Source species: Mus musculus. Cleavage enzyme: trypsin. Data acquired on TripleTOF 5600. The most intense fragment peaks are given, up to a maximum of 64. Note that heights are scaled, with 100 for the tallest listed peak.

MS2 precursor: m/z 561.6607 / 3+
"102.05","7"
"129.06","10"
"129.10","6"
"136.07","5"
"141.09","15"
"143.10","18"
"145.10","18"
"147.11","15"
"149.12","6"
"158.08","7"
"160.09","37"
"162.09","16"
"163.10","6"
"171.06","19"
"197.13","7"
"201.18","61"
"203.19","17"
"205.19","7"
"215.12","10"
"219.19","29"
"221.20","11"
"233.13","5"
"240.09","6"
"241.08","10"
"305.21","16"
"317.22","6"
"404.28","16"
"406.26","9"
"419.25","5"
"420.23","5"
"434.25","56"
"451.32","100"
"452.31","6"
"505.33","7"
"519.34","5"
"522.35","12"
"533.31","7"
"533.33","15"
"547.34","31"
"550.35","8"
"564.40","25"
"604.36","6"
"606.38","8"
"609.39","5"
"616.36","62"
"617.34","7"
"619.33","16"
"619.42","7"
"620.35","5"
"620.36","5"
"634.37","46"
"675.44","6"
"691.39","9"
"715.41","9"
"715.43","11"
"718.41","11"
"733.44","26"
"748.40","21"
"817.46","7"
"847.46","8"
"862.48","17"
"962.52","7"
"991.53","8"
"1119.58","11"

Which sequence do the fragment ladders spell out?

The neutral mass of the precursor (m/z 561.6607, 3+) is 1681.960 Da.

b ions read from the N-terminal end; the starting point is a proton (1.007):
b1 434.25: +433.24 = E with the terminal +304.21
b2 547.34: +113.09 = L/I
b3 634.37: +87.03 = S
b4 733.44: +99.07 = V
b5 862.48: +129.04 = E
b6 991.53: +129.05 = E
b7 1119.58: +128.05 = Q
End of the b ladder to MH+ - H2O: 545.38 = possibly K(+304.21) + L/I (order not shown)

From these steps alone: [+304.2054]-ELSVEEQ[545.38]. Mass does not tell L from I, so L stands for either.

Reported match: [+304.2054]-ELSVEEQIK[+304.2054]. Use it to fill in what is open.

The gap of 545.38 is IK[+304.2054], calculated 545.384.
The whole peptide comes to 1681.971 Da, against 1681.960 measured.

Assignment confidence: 99%
Fragment ions:
* 451.32 = y1+
* 616.36 = b3-H2O+
* 434.25 = b1+
* 634.37 = b3+
* 547.34 = b2+
* 733.44 = b4+
* 564.40 = y2+
* 862.48 = b5+
* 715.43 = b4-H2O+
* 1119.58 = b7+
* 406.26 = a1+
* 991.53 = b6+
* 606.38 = a3+
* 102.05 = E immonium
* 675.44 = y3-NH3+
* 519.34 = a2+